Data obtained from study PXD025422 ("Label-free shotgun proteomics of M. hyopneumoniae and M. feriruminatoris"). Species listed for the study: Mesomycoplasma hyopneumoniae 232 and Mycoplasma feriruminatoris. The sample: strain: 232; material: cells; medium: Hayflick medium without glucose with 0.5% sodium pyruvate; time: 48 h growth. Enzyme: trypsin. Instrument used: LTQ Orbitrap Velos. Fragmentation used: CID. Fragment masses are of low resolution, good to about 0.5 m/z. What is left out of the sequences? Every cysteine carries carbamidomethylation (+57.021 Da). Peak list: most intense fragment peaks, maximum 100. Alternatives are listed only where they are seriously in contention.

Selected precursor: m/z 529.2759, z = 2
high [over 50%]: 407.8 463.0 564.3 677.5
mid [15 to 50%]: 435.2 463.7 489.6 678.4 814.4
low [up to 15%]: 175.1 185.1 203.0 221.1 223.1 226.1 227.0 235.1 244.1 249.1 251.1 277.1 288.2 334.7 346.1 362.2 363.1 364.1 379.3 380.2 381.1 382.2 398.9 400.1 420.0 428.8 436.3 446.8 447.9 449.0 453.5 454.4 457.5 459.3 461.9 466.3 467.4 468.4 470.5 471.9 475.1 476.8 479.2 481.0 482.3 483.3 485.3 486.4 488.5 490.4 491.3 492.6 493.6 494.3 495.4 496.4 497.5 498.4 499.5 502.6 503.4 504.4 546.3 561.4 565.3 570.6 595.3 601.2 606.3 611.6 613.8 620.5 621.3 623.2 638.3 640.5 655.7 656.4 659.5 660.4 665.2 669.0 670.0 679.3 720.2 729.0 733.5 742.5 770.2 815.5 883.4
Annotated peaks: y6^2 = 407.8 | y5 = 677.5 | y7-18^2 = 463.0 | y4 = 564.3 | y5 M+1 = 678.4 | y6 = 814.4 | y3 = 435.2 | b3 = 381.1 | b3-18 = 363.1 | y7^2 = 471.9 | y6 M+1 = 815.5 | b4 = 494.3 | y4 M+1 = 565.3 | b5 = 623.2 | y3 M+1 = 436.3 | b4 M+1 = 495.4 | y2 = 288.2 | b2-17 = 227.0 | b2 = 244.1 | y1 = 175.1 | b3 M+1 = 382.2 | y4-18 = 546.3 | b7 = 883.4
Match: DQHLEFLR, 99%
Mods: none
Formula: C47H72N14O14
Theoretical neutral mass: 1056.5352 Da
Mass error: +1.9 ppm
Explained intensity: 63%
Bonds covered: 7 of 7
Taxon: Mesomycoplasma hyopneumoniae
Observed mass: 1056.537 Da